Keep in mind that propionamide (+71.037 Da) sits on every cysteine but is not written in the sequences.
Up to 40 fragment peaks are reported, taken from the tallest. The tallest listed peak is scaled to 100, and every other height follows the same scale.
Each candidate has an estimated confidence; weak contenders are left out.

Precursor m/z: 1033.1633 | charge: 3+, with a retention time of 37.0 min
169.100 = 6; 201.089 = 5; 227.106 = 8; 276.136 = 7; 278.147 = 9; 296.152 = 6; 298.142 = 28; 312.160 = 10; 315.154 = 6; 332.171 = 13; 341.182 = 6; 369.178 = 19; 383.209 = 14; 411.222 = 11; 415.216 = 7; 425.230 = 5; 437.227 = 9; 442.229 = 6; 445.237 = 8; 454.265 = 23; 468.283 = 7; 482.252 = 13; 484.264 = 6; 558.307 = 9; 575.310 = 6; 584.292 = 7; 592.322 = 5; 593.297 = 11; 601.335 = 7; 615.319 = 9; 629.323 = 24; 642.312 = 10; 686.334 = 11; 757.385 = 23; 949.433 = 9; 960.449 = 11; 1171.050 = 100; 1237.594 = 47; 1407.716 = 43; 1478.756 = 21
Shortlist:
1) APEALFQPSFLGME(me)SAGIHE(me)TTYNSIMK, less likely, 35%
2) something else, more likely than not, 65%
Fragment assignments: {"b2+": 169.100, "int(EA)": 201.089, "int(PE)": 227.106, "int(FQ)": 276.136, "y2+": 278.147, "b3+": 298.142, "a4+": 341.182, "b4+": 369.178, "int(PEAL)": 411.222, "a5+": 454.265, "b5+": 482.252, "y5+": 592.322, "a6+": 601.335, "b6+": 629.323, "b7+": 757.385, "y21++": 1171.050, "y10+": 1237.594, "y12+": 1407.716, "y13+": 1478.756}

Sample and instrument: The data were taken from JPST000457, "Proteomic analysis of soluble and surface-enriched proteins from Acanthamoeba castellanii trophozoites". Trophozoite soluble and surface-enriched protein fractions separated by SDS-PAGE; excised bands in-gel digested; peptides analysed by nanoESI LC-MS/MS. Conditions of this sample: organism: Acanthamoeba castellanii; material: trophozoite cells; method: SDS-PAGE gel bands, nanoESI LC-MS/MS. Digested with trypsin.